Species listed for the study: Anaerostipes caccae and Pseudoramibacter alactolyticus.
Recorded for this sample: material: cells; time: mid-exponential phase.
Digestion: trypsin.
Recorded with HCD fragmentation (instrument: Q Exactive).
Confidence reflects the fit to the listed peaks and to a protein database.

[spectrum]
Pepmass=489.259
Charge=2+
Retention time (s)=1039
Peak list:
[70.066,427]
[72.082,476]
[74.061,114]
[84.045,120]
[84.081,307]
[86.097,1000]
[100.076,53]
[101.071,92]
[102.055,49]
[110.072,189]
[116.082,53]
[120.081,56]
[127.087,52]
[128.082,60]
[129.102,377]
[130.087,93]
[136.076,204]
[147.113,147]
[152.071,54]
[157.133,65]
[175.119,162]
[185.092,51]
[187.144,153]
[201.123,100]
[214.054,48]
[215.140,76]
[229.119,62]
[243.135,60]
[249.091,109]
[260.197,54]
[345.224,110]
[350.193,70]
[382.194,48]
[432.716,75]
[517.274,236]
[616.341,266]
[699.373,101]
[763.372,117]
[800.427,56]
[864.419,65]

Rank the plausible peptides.
ITM(ox)VGDVAR (confident)

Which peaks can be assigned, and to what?
imm L/I (86.097) | imm V (72.082) | y6 (616.341) | y5 (517.274) | y1 (175.119) | a2 (187.144) | y7 (763.372) | imm T (74.061) | y3 (345.224) | internal TM(ox) (249.091) | b2 (215.140) | y8++ (432.716) | y7-CH4SO++ (350.193) | y8 (864.419) | y8-CH4SO (800.427) | y7++ (382.194)

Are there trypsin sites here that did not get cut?
No missed cleavages.

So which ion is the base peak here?
The m/z 86.097 peak is imm L/I, meaning the immonium ion of leucine or isoleucine.